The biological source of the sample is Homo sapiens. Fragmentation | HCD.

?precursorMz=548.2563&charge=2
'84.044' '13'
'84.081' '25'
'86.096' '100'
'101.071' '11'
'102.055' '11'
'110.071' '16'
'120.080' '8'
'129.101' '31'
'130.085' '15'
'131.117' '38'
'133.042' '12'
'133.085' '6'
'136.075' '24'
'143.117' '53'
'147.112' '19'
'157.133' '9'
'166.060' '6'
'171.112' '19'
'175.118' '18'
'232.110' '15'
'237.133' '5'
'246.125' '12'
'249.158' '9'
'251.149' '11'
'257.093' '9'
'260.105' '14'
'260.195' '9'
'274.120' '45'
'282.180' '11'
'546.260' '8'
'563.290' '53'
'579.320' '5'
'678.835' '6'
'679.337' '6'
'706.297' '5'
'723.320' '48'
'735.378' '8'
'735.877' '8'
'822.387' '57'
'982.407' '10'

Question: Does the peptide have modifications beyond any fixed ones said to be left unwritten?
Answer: The answer is yes: carbamidomethylation on C2 and carbamidomethylation on C4.

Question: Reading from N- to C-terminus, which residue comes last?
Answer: That is arginine (R).

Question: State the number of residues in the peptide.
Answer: Residue count: 9.

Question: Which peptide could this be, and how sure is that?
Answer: LC(cam)VC(cam)PAGYR, confident

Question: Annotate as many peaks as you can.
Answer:
86.096 imm L/I
133.042 imm C(cam)
136.075 imm Y
175.118 y1
232.110 internal C(cam)V-CO
246.125 a2
260.105 internal C(cam)V
274.120 b2
546.260 y5-NH3
563.290 y5
706.297 y6-NH3
723.320 y6
822.387 y7